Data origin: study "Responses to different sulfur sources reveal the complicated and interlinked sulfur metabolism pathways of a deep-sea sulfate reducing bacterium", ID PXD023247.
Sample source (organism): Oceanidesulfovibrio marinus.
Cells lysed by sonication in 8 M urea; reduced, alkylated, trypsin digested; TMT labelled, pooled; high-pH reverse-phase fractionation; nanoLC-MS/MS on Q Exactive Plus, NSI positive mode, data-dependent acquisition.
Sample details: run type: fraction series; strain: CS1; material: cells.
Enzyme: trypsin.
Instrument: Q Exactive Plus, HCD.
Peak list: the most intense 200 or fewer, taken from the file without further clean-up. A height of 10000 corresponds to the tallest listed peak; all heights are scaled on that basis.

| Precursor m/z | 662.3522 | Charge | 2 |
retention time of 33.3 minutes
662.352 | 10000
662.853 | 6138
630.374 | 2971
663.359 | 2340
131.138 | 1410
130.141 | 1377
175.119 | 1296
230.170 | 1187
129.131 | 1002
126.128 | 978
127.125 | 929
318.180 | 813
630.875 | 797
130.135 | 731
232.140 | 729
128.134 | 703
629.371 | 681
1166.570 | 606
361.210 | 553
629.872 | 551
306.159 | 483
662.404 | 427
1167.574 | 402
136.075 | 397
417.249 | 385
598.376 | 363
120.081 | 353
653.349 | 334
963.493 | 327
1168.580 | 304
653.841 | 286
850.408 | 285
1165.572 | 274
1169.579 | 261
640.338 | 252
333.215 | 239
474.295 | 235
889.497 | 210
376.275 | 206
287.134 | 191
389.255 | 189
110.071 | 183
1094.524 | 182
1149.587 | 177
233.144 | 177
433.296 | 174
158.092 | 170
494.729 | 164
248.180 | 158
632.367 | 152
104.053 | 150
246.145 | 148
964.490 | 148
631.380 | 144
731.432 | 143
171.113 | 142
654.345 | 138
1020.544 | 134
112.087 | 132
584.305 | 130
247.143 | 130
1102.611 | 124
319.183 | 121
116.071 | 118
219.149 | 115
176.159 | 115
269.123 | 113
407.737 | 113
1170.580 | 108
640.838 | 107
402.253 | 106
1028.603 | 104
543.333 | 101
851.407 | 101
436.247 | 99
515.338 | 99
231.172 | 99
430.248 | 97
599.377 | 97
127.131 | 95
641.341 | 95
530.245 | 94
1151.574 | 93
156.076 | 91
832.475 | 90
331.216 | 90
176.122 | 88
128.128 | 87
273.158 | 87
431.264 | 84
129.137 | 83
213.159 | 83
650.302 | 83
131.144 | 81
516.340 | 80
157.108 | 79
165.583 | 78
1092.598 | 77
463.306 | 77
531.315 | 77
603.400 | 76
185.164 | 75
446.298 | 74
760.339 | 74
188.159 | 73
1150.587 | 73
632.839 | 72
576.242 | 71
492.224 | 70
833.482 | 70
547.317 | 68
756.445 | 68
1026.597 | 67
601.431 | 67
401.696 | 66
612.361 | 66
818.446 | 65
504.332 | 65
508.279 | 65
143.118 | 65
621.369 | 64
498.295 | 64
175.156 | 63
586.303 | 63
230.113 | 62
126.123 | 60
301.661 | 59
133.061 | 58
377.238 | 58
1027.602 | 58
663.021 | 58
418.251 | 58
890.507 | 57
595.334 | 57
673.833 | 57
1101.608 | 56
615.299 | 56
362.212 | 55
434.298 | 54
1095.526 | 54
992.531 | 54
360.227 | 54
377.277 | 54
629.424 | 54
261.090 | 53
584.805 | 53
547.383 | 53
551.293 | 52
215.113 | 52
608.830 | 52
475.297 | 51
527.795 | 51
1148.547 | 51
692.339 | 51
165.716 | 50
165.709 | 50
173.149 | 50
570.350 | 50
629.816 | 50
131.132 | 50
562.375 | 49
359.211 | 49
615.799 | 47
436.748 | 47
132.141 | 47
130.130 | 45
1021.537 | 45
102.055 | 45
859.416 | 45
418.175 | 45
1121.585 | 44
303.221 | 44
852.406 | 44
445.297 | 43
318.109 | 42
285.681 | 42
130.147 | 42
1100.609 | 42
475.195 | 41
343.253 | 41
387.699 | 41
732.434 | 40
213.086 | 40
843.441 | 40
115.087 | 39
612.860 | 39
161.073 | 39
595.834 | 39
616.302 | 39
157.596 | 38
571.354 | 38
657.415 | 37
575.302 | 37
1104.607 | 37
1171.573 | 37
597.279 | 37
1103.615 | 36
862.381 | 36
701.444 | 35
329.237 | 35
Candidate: (+229.16)-MLGTVTGMER 99%
Molecular formula: C52[13C]4H99N14[15N]O17S2 | Calculated monoisotopic mass: 1322.6889 Da | Error: +0.7 ppm | Matched intensity: 63% | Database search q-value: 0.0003 | Protein match: Gamma-glutamyltransferase family protein (E8L03_02690, A0ABX6NM64) | Location: 513-522 | Organism: Oceanidesulfovibrio marinus
Annotation: imm(E) at 102.055 | imm(M) at 104.053 | imm(R-NH3) at 112.087 | tag reporter at 126.123 | tag reporter at 126.128 | tag reporter at 127.125 | tag reporter at 127.131 | tag reporter at 128.128 | tag reporter at 128.134 | tag reporter at 129.131 | tag reporter at 129.137 | tag reporter at 130.130 | tag reporter at 130.135 | tag reporter at 130.141 | tag reporter at 130.147 | tag reporter at 131.132 | tag reporter at 131.138 | tag reporter at 131.144 | tag reporter 13C at 132.141 | y1-H2O at 157.108 | y1-NH3 at 158.092 | y1 at 175.119 | y1 13C at 176.122 | intact tag at 230.170 | intact tag 13C at 231.172 | y2-NH3 at 287.134 | a1 at 333.215 | b1 at 361.210 | b1 13C at 362.212 | y3-NH3 at 418.175 | a2 at 446.298 | b2 at 474.295 | y4-NH3 at 475.195 | b2 13C at 475.297 | y4 at 492.224 | b3 at 531.315 | y5-NH3 at 576.242 | b4 at 632.367 | p-H2O++ at 653.349 | p-NH3++ at 653.841 | p-NH3++ 13C at 654.345 | p++ at 662.352 | p++ 13C at 662.853 | p++ 13C2 at 663.359 | y6 at 692.339 | b5 at 731.432 | b5 13C at 732.434 | b6 at 832.475 | b6 13C at 833.482 | y8 at 850.408 | y8 13C at 851.407 | y8 13C2 at 852.406 | b7 at 889.497 | b7 13C at 890.507 | y9 at 963.493 | y9 13C at 964.490 | b8 at 1020.544 | a9 at 1121.585 | b9 at 1149.587 | b9 13C at 1150.587